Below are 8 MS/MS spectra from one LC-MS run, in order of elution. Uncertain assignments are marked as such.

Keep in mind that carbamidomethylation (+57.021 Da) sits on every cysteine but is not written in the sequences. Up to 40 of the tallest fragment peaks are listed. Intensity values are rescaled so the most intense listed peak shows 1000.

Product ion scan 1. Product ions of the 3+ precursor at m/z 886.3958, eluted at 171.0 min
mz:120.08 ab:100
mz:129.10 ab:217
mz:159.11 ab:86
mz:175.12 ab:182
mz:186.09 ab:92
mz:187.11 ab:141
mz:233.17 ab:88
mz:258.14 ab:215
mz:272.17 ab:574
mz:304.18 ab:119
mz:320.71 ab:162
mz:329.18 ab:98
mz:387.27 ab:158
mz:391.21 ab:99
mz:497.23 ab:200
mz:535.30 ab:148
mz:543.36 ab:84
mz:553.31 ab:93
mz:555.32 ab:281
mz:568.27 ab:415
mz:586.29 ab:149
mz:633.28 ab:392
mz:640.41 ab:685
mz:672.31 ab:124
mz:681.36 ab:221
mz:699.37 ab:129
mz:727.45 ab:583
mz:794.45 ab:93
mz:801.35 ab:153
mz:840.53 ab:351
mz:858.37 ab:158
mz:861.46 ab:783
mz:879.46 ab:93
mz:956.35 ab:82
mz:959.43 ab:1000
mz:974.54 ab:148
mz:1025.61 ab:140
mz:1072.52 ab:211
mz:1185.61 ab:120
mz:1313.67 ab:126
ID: FRSPS[Phospho]DEGPGSM[Oxidation]GDDGQLSPGVLVR with an M+1 precursor
Estimated probability: 0.70
Not ruled out: FRS[Phospho]PSDEGPGSM[Oxidation]GDDGQLSPGVLVR with an M+1 precursor (0.25)
Same sequence; the site is what is uncertain.
Source protein: Mitogen-activated protein kinase kinase kinase kinase 1 (MAP4K1, Q92918)
Assignments, assuming the first:
m/z 175.12: y_1
m/z 387.27: y_3
m/z 543.36: y_5
m/z 640.41: y_6
m/z 320.71: y_6^2+
m/z 727.45: y_7
m/z 840.53: y_8
m/z 1025.61: y_10
m/z 304.18: b_2
m/z 391.21: b_3
m/z 956.35: b_8
m/z 672.31: b_6-98
m/z 801.35: b_7-98
m/z 858.37: b_8-98
m/z 329.18: QLS internal
m/z 120.08: imm. F

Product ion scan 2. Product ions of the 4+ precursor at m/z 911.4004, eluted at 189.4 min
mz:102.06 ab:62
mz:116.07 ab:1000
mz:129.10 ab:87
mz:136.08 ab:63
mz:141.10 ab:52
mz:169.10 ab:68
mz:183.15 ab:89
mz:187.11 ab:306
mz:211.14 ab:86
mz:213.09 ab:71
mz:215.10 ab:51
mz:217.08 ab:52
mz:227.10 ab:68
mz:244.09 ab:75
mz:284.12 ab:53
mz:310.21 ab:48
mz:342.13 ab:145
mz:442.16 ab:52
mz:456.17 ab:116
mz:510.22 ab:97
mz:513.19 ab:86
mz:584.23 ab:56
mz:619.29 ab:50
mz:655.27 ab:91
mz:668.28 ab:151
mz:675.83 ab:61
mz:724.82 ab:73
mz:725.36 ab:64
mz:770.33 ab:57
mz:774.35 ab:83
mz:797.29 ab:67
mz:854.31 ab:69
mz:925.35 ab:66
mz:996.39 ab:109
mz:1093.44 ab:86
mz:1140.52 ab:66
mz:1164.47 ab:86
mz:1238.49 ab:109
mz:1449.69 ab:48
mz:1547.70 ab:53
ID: SGSGPS[Phospho]LKGEEEPLVASEDGAVDAPAPDEPEGGDGAAP with an M+1 precursor
Estimated probability: 0.25
Not ruled out: SGS[Phospho]GPSLKGEEEPLVASEDGAVDAPAPDEPEGGDGAAP with an M+1 precursor (0.20); S[Phospho]GSGPSLKGEEEPLVASEDGAVDAPAPDEPEGGDGAAP with an M+1 precursor (0.10)
Same sequence; the site is what is uncertain.
Assignments, assuming the first:
m/z 116.07: y_1
m/z 187.11: y_2
m/z 770.33: y_9
m/z 1238.49: b_12
m/z 668.28: b_13^2+
m/z 724.82: b_14^2+
m/z 1547.70: b_15
m/z 774.35: b_15^2+
m/z 169.10: y_2-18
m/z 655.27: y_8-18
m/z 996.39: y_11-18
m/z 1093.44: y_12-18
m/z 1164.47: y_13-18
m/z 1140.52: b_12-98
m/z 619.29: b_13-98^2+
m/z 675.83: b_14-98^2+
m/z 725.36: b_15-98^2+
m/z 183.15: PL-28 internal
m/z 211.14: PL internal
m/z 213.09: PD internal
m/z 215.10: VD internal
m/z 217.08: SE internal
m/z 227.10: EP internal
m/z 244.09: DGA internal
m/z 284.12: DAP internal
m/z 310.21: PLV internal
m/z 342.13: PDE internal
m/z 456.17: PEGGD internal
m/z 510.22: PAPDE internal
m/z 513.19: PEGGDG internal
m/z 102.06: imm. E

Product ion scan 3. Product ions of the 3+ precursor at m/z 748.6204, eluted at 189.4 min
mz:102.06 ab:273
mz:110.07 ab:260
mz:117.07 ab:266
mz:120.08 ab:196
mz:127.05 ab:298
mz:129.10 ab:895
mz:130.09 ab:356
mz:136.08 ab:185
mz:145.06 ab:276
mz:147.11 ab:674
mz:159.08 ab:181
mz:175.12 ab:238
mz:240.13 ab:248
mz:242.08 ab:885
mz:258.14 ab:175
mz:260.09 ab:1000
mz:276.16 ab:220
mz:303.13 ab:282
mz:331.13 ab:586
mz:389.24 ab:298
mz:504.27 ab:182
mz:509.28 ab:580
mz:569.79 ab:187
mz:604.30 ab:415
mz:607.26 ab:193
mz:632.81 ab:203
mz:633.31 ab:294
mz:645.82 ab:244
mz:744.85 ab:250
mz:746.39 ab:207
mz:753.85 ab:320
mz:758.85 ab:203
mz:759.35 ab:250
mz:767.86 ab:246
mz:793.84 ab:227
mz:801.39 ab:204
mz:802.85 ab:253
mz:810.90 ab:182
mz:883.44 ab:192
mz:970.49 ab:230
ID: GSDALS[Phospho]ETS[Phospho]S[Phospho]VSHIEDLEK
Estimated probability: 0.40
Not ruled out: GSDALS[Phospho]ET[Phospho]SS[Phospho]VSHIEDLEK (0.30); GSDALSET[Phospho]S[Phospho]S[Phospho]VSHIEDLEK (0.10); GSDALS[Phospho]ET[Phospho]S[Phospho]SVSHIEDLEK (0.05)
Same sequence; the site is what is uncertain.
Source protein: Pyridoxal-dependent decarboxylase domain-containing protein 1 (PDXDC1, Q6P996)
Assignments, assuming the first:
m/z 147.11: y_1
m/z 276.16: y_2
m/z 389.24: y_3
m/z 504.27: y_4
m/z 633.31: y_5
m/z 746.39: y_6
m/z 883.44: y_7
m/z 970.49: y_8
m/z 145.06: b_2
m/z 260.09: b_3
m/z 331.13: b_4
m/z 129.10: y_1-18
m/z 130.09: y_1-17
m/z 258.14: y_2-18
m/z 569.79: y_10-98^2+
m/z 127.05: b_2-18
m/z 242.08: b_3-18
m/z 117.07: a_2
m/z 303.13: a_4
m/z 102.06: imm. E
m/z 110.07: imm. H

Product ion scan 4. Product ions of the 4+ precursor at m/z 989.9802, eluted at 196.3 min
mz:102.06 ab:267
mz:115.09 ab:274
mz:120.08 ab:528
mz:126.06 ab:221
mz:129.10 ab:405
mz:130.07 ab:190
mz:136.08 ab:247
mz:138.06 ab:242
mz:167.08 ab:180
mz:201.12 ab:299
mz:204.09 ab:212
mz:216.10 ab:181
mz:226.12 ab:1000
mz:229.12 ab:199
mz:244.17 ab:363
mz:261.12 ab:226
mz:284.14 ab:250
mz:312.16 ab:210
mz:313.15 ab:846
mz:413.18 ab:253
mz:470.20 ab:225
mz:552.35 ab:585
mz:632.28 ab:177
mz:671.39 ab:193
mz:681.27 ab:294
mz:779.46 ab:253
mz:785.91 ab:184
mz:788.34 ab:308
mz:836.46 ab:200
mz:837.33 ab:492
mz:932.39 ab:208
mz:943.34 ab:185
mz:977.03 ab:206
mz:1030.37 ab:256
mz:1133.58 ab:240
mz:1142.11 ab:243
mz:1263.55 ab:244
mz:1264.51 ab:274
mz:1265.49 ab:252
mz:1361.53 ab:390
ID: EVTPYIKKPSLVSDLPWEGAAPQSPSFSGSEDSGS[Phospho]PK with an M+2 precursor
Estimated probability: 0.40
Not ruled out: EVTPYIKKPSLVSDLPWEGAAPQSPSFSGSEDS[Phospho]GSPK with an M+2 precursor (0.10); EVTPYIKKPSLVSDLPWEGAAPQSPSFSGS[Phospho]EDSGSPK with an M+2 precursor (0.05)
Same sequence; the site is what is uncertain.
Assignments, assuming the first:
m/z 244.17: y_2
m/z 943.34: y_9
m/z 1030.37: y_10
m/z 1361.53: y_13
m/z 681.27: y_13^2+
m/z 837.33: y_16^2+
m/z 229.12: b_2
m/z 129.10: y_1-18
m/z 788.34: y_8-98
m/z 932.39: y_10-98
m/z 1263.55: y_13-98
m/z 632.28: y_13-98^2+
m/z 312.16: b_3-18
m/z 102.06: a_1
m/z 201.12: a_2
m/z 313.15: PQS internal
m/z 413.18: PWE internal
m/z 470.20: PWEG internal
m/z 120.08: imm. F
m/z 136.08: imm. Y

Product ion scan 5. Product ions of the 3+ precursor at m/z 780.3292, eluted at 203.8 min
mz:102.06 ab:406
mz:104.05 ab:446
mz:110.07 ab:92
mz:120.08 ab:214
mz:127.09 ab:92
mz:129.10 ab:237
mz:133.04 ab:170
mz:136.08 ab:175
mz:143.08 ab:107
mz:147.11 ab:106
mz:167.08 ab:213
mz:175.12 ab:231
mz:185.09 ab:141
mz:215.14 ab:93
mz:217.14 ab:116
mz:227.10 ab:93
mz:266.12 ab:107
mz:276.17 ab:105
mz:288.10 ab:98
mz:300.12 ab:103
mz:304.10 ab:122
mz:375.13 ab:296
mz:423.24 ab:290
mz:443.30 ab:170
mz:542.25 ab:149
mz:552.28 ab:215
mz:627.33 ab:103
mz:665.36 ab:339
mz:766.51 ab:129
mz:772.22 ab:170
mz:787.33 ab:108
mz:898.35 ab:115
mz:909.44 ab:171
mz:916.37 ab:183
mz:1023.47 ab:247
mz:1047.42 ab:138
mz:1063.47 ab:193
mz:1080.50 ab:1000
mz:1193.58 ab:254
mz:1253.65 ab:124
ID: S[Phospho]M[Oxidation]SAPSDLEMIGNEDLEFTR with an M+1 precursor
Estimated probability: 0.55
Not ruled out: SM[Oxidation]S[Phospho]APSDLEMIGNEDLEFTR with an M+1 precursor (0.30); SM[Oxidation]SAPS[Phospho]DLEMIGNEDLEFTR with an M+1 precursor (0.10)
Same sequence; the site is what is uncertain.
Source protein: Probable E3 ubiquitin-protein ligase HECTD4 (HECTD4, Q9Y4D8)
Assignments, assuming the first:
m/z 175.12: y_1
m/z 276.17: y_2
m/z 423.24: y_3
m/z 552.28: y_4
m/z 665.36: y_5
m/z 909.44: y_7
m/z 1023.47: y_8
m/z 1080.50: y_9
m/z 1193.58: y_10
m/z 772.22: b_7
m/z 1063.47: y_9-17
m/z 304.10: b_3-98
m/z 375.13: b_4-98
m/z 787.33: b_8-98
m/z 916.37: b_9-98
m/z 1047.42: b_10-98
m/z 167.08: PS-18 internal
m/z 185.09: PS internal
m/z 300.12: PSD internal
m/z 542.25: PSDLE internal
m/z 102.06: imm. E
m/z 104.05: imm. M
m/z 120.08: imm. F

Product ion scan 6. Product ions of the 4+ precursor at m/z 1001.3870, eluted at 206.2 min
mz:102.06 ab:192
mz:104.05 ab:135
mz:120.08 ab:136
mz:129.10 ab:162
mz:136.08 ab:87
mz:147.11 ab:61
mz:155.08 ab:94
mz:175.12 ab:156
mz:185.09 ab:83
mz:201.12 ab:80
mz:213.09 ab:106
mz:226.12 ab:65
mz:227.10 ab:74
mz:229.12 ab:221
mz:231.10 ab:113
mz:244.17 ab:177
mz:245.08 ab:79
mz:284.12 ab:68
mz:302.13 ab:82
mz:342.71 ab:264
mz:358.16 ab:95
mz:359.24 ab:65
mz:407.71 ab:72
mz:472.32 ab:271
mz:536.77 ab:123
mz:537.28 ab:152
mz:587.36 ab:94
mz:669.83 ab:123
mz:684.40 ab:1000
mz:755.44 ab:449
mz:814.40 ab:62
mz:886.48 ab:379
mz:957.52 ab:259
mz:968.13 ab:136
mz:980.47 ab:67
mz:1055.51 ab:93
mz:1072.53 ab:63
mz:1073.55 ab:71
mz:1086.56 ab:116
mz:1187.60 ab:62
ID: IDEPST[Phospho]PYHS[Phospho]MMGDDEDACSDTEATEAMAPDILAR with an M+1 precursor
Estimated probability: 0.15
Not ruled out: IDEPS[Phospho]T[Phospho]PYHSMMGDDEDACSDTEATEAMAPDILAR with an M+1 precursor (0.10); IDEPST[Phospho]PYHSMMGDDEDACS[Phospho]DTEATEAMAPDILAR with an M+1 precursor (0.10); IDEPS[Phospho]TPYHS[Phospho]MMGDDEDACSDTEATEAMAPDILAR with an M+1 precursor (0.10)
Same sequence; the site is what is uncertain.
Assignments, assuming the first:
m/z 175.12: y_1
m/z 359.24: y_3
m/z 472.32: y_4
m/z 587.36: y_5
m/z 684.40: y_6
m/z 342.71: y_6^2+
m/z 755.44: y_7
m/z 886.48: y_8
m/z 957.52: y_9
m/z 1086.56: y_10
m/z 1187.60: y_11
m/z 229.12: b_2
m/z 358.16: b_3
m/z 201.12: a_2
m/z 185.09: PS internal
m/z 213.09: PD internal
m/z 227.10: EP internal
m/z 231.10: TE internal
m/z 245.08: DE internal
m/z 302.13: TEA internal
m/z 102.06: imm. E
m/z 104.05: imm. M
m/z 136.08: imm. Y

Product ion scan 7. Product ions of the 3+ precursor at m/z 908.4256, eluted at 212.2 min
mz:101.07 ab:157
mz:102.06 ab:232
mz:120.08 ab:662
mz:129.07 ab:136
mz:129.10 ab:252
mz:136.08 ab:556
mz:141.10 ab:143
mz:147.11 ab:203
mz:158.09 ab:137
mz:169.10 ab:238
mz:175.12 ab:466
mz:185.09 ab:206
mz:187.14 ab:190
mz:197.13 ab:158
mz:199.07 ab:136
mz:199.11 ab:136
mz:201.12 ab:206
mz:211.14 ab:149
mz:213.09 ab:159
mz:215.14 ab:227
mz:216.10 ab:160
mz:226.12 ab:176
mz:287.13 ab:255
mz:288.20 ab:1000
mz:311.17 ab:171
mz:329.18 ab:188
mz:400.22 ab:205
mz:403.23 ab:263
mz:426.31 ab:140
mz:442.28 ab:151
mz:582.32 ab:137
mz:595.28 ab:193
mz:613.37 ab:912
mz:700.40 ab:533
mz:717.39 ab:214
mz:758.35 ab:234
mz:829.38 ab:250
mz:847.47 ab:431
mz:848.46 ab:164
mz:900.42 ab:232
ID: ITNAFSIIETENS[Phospho]NNM[Oxidation]FSPLDLR with an M+1 precursor
Estimated probability: 0.45
Not ruled out: ITNAFS[Phospho]IIETENSNNM[Oxidation]FSPLDLR with an M+1 precursor (0.30); ITNAFSIIET[Phospho]ENSNNM[Oxidation]FSPLDLR with an M+1 precursor (0.10)
Same sequence; the site is what is uncertain.
Source protein: Zinc finger and BTB domain-containing protein 38 (ZBTB38, Q8NAP3)
Assignments, assuming the first:
m/z 175.12: y_1
m/z 288.20: y_2
m/z 403.23: y_3
m/z 613.37: y_5
m/z 700.40: y_6
m/z 847.47: y_7
m/z 215.14: b_2
m/z 329.18: b_3
m/z 400.22: b_4
m/z 158.09: y_1-17
m/z 197.13: b_2-18
m/z 311.17: b_3-18
m/z 187.14: a_2
m/z 185.09: SP internal
m/z 201.12: SI internal
m/z 211.14: PL internal
m/z 216.10: TN internal
m/z 287.13: TNA internal
m/z 102.06: imm. E
m/z 120.08: imm. F

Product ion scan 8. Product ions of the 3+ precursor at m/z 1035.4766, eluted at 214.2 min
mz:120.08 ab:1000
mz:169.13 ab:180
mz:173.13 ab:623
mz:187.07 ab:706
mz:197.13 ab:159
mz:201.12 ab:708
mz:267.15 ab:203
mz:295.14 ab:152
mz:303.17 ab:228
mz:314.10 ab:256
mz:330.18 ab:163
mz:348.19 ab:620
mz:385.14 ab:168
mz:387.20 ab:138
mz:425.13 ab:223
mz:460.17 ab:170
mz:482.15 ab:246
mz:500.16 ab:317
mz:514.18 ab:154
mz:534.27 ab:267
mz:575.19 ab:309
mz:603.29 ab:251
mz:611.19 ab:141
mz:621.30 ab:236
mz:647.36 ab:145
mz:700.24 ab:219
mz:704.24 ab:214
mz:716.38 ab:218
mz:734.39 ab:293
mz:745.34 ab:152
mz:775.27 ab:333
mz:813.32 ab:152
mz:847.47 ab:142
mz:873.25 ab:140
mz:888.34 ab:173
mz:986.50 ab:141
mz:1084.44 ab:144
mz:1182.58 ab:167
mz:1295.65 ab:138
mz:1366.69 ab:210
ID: SLFFGSILAPVRSPQGPS[Phospho]PVLAEDS[Phospho]EGEG with an M+1 precursor
Estimated probability: 0.20
Not ruled out: SLFFGS[Phospho]ILAPVRSPQGPSPVLAEDS[Phospho]EGEG with an M+1 precursor (0.20); SLFFGSILAPVRS[Phospho]PQGPSPVLAEDS[Phospho]EGEG with an M+1 precursor (0.20); SLFFGS[Phospho]ILAPVRSPQGPS[Phospho]PVLAEDSEGEG with an M+1 precursor (0.10)
Same sequence; the site is what is uncertain.
Assignments, assuming the first:
m/z 873.25: y_8
m/z 1084.44: y_20^2+
m/z 201.12: b_2
m/z 348.19: b_3
m/z 187.07: y_2-18
m/z 460.17: y_5-98
m/z 575.19: y_6-98
m/z 704.24: y_7-98
m/z 775.27: y_8-98
m/z 330.18: b_3-18
m/z 534.27: b_5-18
m/z 621.30: b_6-18
m/z 734.39: b_7-18
m/z 847.47: b_8-18
m/z 173.13: a_2
m/z 169.13: PV-28 internal
m/z 197.13: PV internal
m/z 267.15: FF-28 internal
m/z 295.14: FF internal
m/z 120.08: imm. F

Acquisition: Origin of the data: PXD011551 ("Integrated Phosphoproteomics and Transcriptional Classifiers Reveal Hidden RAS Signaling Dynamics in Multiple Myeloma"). The sample under study is from Homo sapiens. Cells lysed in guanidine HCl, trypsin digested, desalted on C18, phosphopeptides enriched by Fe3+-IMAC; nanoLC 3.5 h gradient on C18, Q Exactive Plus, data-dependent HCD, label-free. Sample details: health: multiple myeloma; strain: AMO-1; extract: phosphopeptide enrichment (Fe3+-IMAC). The enzyme used for digestion was trypsin. The instrument in this experiment was Q Exactive Plus; ions were fragmented by HCD.